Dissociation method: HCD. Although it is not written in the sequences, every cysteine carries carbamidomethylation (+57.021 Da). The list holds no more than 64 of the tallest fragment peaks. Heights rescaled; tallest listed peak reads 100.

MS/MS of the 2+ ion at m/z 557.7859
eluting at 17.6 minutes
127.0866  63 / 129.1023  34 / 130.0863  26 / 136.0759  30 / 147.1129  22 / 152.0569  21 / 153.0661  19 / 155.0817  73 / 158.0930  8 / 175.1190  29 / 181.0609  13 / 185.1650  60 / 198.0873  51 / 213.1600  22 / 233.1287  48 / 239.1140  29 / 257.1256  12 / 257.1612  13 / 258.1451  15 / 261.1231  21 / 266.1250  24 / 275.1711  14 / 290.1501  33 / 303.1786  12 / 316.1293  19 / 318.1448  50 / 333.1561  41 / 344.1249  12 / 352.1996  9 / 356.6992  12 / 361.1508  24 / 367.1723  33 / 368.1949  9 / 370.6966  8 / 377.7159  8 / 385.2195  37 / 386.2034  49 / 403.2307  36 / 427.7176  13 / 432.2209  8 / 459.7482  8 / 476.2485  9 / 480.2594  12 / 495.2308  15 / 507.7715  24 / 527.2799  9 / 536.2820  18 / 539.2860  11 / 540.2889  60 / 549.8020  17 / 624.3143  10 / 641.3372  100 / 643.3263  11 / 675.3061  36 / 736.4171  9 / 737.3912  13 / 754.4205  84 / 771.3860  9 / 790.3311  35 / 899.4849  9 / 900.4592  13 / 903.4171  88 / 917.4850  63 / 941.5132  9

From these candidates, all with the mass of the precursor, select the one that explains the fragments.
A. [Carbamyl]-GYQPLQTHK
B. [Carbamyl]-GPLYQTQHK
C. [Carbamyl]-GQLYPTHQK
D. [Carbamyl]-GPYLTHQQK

Answer: D

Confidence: 99%
Fragment assignments: [(129.1023, "y1-H2O"), (130.0863, "y1-NH3"), (136.0759, "immonium Y"), (147.1129, "y1"), (198.0873, "b2"), (233.1287, "internal-PY-CO"), (239.1140, "internal-TH"), (257.1256, "internal-QQ"), (257.1612, "y2-H2O"), (258.1451, "y2-NH3"), (261.1231, "internal-PY"), (266.1250, "internal-HQ"), (275.1711, "y2"), (333.1561, "a3"), (352.1996, "internal-LTH"), (361.1508, "b3"), (367.1723, "internal-THQ"), (377.7159, "y6++"), (385.2195, "y3-H2O"), (386.2034, "y3-NH3"), (403.2307, "y3"), (480.2594, "internal-LTHQ"), (495.2308, "internal-THQQ"), (507.7715, "y8++"), (540.2889, "y4"), (624.3143, "y5-NH3"), (641.3372, "y5"), (736.4171, "y6-H2O"), (737.3912, "y6-NH3"), (754.4205, "y6"), (900.4592, "y7-NH3"), (917.4850, "y7")]